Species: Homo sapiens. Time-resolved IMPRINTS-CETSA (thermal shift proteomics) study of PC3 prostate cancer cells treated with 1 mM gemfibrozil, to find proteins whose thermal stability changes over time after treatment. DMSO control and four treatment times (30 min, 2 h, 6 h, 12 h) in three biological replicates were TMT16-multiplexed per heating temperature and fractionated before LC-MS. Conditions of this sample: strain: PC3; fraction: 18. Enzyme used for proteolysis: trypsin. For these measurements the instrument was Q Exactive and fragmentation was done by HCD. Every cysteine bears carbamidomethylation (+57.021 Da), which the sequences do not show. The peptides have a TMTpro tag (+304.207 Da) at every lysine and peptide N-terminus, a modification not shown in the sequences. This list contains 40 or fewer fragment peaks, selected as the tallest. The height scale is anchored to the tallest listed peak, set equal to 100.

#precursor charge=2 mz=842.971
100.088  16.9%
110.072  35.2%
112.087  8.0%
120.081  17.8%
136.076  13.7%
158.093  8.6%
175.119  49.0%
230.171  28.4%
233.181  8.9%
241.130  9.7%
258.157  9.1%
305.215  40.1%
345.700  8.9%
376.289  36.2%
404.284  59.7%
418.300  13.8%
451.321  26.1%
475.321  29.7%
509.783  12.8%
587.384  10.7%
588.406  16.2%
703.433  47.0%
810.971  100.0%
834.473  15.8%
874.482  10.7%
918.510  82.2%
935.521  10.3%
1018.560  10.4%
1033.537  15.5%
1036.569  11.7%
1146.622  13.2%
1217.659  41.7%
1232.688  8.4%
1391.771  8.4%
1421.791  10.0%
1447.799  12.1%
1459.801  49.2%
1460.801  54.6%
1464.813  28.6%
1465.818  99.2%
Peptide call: VALDMTTLTIM[Oxidation]R
Est. probability: 99%
PTMs: oxidation on M11
Formula: C66[13C]7H130N16[15N]2O22S2
Monoisotopic mass: 1683.9224 Da
Matched intensity: 56%
Source protein: 26S proteasome regulatory subunit 10B (PSMC6, P62333)
Location: 98-109
Measured neutral mass: 1683.927 Da
Order not shown by the fragments: L8-M11
Peak assignments: 112.087 imm. R-NH3, 158.093 y_1-NH3, 175.119 y_1, 258.157 y_2-CH4SO, 305.215 cleaved tag, 376.289 a_1, 404.284 b_1, 475.321 b_2, 588.406 b_3, 703.433 b_4, 810.971 p-CH4SO++, 834.473 b_5, 918.510 y_8-CH4SO, 935.521 b_6, 1018.560 b_7-H2O, 1033.537 y_9-CH4SO, 1036.569 b_7, 1146.622 y_10-CH4SO, 1217.659 y_11-CH4SO, 1232.688 b_9-H2O